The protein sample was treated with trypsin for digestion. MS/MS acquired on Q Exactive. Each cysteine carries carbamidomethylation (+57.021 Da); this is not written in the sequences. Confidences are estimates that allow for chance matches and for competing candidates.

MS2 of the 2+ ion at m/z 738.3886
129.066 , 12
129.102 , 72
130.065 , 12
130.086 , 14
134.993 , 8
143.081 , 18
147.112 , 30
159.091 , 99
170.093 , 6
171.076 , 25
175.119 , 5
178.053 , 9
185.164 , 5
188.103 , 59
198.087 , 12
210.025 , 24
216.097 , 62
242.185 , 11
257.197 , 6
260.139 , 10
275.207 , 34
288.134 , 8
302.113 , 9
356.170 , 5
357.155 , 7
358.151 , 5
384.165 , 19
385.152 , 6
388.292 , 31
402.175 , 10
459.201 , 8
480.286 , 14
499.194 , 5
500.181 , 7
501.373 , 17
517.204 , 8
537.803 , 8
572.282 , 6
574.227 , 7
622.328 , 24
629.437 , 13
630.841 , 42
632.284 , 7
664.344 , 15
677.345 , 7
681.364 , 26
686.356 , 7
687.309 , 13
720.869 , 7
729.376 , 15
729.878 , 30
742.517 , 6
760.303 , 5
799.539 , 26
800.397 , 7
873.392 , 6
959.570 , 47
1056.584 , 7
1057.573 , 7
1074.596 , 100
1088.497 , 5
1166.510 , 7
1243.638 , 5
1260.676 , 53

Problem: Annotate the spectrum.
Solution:
ion	m/z
y1 +K	147.112
y2 +K	275.207
y3 +L	388.292
y4 +I	501.373
y5 +Q	629.437
y6 +L	742.517
y7 +G	799.539
y8 +C	959.570
y8^2	480.286
y9 +D	1074.596
y9^2	537.803
y10 +W	1260.676
y10^2	630.841
y11^2 +T	681.364
b2 +NT	216.097
b3 +W	402.175
b4 +D	517.204
y1-18	129.102
y1-17	130.086
y2-18	257.197
y9-18	1056.584
y9-17	1057.573
y10-17	1243.638
y10-17^2	622.328
b2-18	198.087
b3-18	384.165
b3-17	385.152
b4-18	499.194
b4-17	500.181
a2	188.103
precursor-18^2	729.376
precursor-17^2	729.878
int. LK	242.185
int. TW-28	260.139
int. TW	288.134
int. WD	302.113
int. CGLQ	459.201
imm(W)	159.091

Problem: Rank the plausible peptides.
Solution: NTWDCGLQILKK - very strong

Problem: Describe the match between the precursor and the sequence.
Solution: The theoretical m/z is 738.3874, which gives an error of +1.6 ppm.

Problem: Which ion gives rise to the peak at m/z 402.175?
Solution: That's b3 at m/z 402.175, in other words the first 3 residues (NTW), charge 1+.